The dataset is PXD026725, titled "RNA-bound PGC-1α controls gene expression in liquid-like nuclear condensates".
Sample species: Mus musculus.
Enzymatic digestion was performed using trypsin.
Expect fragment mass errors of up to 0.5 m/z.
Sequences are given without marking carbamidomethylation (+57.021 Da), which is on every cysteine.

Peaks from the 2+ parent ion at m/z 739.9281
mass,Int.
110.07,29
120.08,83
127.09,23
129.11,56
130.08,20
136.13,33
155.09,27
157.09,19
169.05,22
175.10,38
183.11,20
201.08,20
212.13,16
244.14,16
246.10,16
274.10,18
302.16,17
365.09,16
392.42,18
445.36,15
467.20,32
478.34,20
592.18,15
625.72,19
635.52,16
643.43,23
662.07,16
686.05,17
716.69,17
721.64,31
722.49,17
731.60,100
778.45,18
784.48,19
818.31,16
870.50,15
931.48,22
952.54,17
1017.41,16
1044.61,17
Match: RAAVESLGFILFR
Assignment confidence: near certain, 99%
PTMs: none; Molecular formula: C69H111N19O17; Mass error: +0.8 ppm; Share of listed intensity explained: 29%; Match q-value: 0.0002; Protein: 26S proteasome non-ATPase regulatory subunit 1 (Psmd1, Q3TXS7); Residues: 616-628; Precursor neutral mass: 1477.842 Da; Order taken from the database: A2-E5, S6-G8, L11-F12
Annotated peaks: y1 at 175.10, y8 at 952.54, y12++ at 662.07, b8 at 784.48, b9 at 931.48, b10 at 1044.61, y1-H2O at 157.09, a1 at 129.11, imm F at 120.08